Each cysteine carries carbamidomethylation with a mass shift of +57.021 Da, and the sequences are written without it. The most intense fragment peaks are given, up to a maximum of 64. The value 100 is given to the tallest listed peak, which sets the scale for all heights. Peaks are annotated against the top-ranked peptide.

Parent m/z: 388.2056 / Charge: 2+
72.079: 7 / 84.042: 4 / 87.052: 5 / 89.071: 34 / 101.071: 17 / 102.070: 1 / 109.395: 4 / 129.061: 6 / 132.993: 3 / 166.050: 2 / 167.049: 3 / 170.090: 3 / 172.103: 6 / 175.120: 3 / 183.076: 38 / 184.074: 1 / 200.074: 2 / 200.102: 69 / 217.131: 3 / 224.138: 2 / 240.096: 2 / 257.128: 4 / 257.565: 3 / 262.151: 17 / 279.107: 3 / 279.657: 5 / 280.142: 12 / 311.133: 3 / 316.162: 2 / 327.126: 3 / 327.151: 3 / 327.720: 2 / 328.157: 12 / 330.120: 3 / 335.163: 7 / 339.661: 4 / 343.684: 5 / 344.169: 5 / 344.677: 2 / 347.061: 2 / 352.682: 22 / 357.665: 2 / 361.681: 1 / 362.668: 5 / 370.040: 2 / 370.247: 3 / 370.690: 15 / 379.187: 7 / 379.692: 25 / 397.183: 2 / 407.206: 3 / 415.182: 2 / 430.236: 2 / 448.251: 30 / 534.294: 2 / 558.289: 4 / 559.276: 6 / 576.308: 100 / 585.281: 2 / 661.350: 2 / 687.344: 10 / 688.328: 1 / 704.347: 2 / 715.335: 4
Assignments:
175.120,y1
262.151,y2
448.251,y4
576.308,y5
352.682,y6²⁺
200.102,b2
328.157,b3
430.236,y4-H2O
558.289,y5-H2O
559.276,y5-NH3
279.657,y5-H2O²⁺
280.142,y5-NH3²⁺
687.344,y6-NH3
343.684,y6-H2O²⁺
344.169,y6-NH3²⁺
183.076,b2-NH3
311.133,b3-NH3
397.183,b4-H2O
379.692,parent-NH3²⁺
72.079,immonium V
101.071,immonium Q
Likeliest peptide: AQQSVSR
How sure: 98%
Mods: none
Elemental formula: C30H54N12O12
Precursor error: -2.3 ppm
Matched intensity: 69%
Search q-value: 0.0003
From protein: PHA granule-associated protein PhaP (phaP, I3R9Z2)
Residues: 46-52
Measured neutral mass: 774.397 Da

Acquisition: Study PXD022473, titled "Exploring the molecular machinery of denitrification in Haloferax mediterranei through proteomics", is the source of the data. Sample: Haloferax mediterranei ATCC 33500. Sample details: strain: R-4 (ATCC 33500); material: membrane fraction (detergent micelles); genotype: wild type; treatment: anaerobic with 50 mM nitrate (denitrifying); time: 6 days anaerobic incubation; medium: 20% salt water with 0.5% yeast extract; extract: Triton X-100 solubilised membrane proteins; method: reversed-phase peptide LC, positive ESI QTOF, Auto MS/MS. Proteolysis was carried out with trypsin. Fragmented by CID.